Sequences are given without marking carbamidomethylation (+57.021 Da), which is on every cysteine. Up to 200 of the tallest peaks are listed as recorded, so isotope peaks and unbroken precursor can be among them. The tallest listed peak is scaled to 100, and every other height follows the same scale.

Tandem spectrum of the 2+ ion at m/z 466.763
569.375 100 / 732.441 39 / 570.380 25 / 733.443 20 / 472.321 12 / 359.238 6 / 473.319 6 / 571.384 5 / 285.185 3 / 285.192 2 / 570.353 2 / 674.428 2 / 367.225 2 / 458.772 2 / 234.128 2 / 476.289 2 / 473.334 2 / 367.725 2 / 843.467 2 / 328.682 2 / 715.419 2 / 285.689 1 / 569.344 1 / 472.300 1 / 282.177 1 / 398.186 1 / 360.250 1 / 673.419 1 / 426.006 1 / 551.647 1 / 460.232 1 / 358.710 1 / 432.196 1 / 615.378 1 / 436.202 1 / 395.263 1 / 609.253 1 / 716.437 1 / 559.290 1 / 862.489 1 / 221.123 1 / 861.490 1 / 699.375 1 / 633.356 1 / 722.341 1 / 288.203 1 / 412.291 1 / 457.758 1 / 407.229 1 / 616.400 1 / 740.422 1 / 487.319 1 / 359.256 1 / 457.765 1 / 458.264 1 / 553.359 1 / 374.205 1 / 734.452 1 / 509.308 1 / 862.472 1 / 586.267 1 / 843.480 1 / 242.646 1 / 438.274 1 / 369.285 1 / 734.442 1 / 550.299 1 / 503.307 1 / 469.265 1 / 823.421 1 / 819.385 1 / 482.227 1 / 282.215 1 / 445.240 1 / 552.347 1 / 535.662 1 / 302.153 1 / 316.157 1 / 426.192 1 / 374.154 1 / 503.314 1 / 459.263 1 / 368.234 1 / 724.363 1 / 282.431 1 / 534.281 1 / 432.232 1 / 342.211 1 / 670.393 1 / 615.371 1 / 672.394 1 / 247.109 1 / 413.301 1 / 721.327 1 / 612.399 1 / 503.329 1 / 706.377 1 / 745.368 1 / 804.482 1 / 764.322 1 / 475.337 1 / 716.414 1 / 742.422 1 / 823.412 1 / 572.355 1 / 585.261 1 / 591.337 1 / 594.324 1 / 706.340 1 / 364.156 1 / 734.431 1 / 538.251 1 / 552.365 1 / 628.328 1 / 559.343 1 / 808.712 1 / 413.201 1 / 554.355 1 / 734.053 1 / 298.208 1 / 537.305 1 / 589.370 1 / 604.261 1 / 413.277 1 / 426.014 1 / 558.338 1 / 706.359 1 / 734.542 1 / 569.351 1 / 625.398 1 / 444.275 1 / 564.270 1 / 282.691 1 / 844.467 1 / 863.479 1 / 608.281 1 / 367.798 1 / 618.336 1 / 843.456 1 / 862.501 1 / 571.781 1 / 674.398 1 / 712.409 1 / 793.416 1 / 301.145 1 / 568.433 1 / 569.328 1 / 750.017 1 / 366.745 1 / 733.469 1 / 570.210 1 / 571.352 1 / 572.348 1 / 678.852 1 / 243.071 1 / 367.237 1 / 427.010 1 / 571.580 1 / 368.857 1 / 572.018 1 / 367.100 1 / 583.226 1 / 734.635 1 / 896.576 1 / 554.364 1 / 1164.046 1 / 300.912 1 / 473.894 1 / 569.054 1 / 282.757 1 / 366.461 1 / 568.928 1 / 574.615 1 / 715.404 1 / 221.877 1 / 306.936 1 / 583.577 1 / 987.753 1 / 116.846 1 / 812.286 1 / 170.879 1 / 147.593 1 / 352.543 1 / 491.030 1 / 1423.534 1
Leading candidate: AEYPLAIR - 99%
Modifications: none
Molecular formula: C43H69N11O12
Explained intensity: 64%
Bonds covered: 6 of 7
Protein's organism: Candidatus Lokiarchaeum
Fragment matches: 285.19 (y5(2+)); 288.20 (y2); 342.21 (y3-NH3); 359.24 (y3); 364.16 (b3); 374.21 (int YPL); 395.26 (int PLAI); 457.76 (parent-H2O(2+)); 458.26 (parent-H2O(2+)+i); 472.32 (y4); 552.35 (y5-NH3); 569.38 (y5); 570.38 (y5+i); 571.38 (y5+2i); 715.42 (y6-NH3); 732.44 (y6); 733.44 (y6+i); 843.47 (y7-H2O); 844.47 (y7-H2O+i); 861.49 (y7); 862.49 (y7+i); 862.50 (y7+i)

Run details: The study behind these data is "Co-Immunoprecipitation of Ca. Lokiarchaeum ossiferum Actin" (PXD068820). Organism of origin: Candidatus Lokiarchaeum ossiferum. Experimental condition: material: formaldehyde-crosslinked cell lysate; treatment: anti-Lokiactin antibody pull-down; extract: immunoprecipitation, on-bead digest. Digestion was done with trypsin. Tandem mass spectra were obtained on timsTOF HT.